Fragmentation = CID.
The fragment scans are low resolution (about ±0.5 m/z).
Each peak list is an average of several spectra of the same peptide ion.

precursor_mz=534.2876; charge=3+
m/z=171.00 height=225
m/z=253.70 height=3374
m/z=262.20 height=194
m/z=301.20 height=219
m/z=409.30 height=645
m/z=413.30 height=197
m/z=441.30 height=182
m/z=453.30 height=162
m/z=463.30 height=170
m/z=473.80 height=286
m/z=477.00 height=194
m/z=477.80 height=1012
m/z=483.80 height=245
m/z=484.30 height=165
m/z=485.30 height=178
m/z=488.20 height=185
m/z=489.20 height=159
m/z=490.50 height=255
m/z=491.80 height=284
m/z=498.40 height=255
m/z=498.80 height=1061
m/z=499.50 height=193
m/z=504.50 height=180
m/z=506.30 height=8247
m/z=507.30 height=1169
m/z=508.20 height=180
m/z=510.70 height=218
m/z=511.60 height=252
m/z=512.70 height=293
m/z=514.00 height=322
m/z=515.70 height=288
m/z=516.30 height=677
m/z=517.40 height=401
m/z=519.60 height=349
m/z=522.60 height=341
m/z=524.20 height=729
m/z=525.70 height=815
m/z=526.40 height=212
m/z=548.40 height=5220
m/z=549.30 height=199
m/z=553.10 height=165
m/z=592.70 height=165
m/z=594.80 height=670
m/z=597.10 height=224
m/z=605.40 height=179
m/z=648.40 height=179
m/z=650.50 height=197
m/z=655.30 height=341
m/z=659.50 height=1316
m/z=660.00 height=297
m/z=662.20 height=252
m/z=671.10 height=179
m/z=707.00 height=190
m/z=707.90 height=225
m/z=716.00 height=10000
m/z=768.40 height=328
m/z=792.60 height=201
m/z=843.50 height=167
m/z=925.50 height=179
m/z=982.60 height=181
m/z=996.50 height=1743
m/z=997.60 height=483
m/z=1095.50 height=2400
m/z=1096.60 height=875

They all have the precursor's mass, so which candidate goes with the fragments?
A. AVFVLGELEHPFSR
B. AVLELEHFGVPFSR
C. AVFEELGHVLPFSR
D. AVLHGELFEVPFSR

B, sequence AVLELEHFGVPFSR. The b and y ion matches total 11 for A, 20 for B, 11 for C and 15 for D.

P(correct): 0.99
Ion assignments: y12 2+ at 716.00; y4 at 506.30; b10 2+ at 548.40; y4 2+ at 253.70; b10 at 1095.50; b9 at 996.50; y11 2+ at 659.50; y4 isotope at 507.30; b9 2+ at 498.80; y12 3+ at 477.80; b10 isotope at 1096.60; y10 2+ at 594.80; y3 at 409.30; b9 isotope at 997.60; b6 at 655.30; y8 2+ at 473.80; y6 at 662.20; b2 at 171.00; b11 2+ at 597.10; y13 3+ at 510.70; b5 at 526.40; b7 at 792.60